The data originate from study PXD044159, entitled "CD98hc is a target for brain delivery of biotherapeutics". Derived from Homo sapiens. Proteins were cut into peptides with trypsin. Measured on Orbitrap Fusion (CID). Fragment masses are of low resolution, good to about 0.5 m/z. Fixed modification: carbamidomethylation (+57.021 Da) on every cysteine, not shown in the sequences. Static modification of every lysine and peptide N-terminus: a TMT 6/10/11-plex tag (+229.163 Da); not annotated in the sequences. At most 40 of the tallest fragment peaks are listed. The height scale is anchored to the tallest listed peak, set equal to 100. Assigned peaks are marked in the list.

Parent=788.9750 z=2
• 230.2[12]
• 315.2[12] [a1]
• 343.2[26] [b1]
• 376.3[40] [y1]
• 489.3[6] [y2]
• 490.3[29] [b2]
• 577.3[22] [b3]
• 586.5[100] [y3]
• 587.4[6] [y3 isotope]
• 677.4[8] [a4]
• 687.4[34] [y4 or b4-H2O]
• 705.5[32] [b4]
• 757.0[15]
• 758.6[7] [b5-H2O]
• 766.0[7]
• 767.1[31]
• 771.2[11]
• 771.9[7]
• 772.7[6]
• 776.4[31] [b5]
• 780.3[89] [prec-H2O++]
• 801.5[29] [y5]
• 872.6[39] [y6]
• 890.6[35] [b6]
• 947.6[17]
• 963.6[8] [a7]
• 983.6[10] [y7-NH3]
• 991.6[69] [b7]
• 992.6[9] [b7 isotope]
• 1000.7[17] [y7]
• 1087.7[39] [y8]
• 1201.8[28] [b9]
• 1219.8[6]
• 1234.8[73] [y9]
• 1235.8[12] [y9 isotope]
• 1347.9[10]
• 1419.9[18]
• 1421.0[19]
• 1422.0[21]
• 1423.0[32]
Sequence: IFSQANTPLK
Conf.: almost certain
Close rivals: -
Modifications: only the fixed ones
Molecular formula: C67[13C]8H123N15[15N]2O19
Precursor mass error: -2.3 ppm
Bonds covered: 9 of 9
Source protein: Long-chain-fatty-acid--CoA ligase 6 (ACSL6, Q9UKU0)